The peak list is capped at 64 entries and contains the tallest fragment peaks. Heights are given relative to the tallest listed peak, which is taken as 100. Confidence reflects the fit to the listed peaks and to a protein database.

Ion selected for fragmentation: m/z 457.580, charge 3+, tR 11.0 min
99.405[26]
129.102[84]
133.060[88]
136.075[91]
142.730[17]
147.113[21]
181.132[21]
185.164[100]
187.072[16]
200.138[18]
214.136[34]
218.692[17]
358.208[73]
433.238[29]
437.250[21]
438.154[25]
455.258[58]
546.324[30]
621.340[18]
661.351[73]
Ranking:
1. KQTPPSADLNTAK	99%
Chemical formula: C58H99N17O21; Explained intensity: 49%; Bond coverage: 6 of 12; Stretches of unproven order: K1-T3, P5-A7, N10-A12
Annotated peaks: {"y1-H2O+": 129.102, "y1+": 147.113, "y2-H2O+": 200.138, "b3+": 358.208, "y4+": 433.238, "b4-H2O+": 437.250, "b4+": 455.258, "y5+": 546.324, "b6-H2O+": 621.340, "y6+": 661.351}

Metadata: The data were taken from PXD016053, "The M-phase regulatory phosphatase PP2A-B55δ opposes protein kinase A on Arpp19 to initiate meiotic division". The analysed material came from Xenopus laevis. Protease for the digest: trypsin. Acquired on Q Exactive Plus.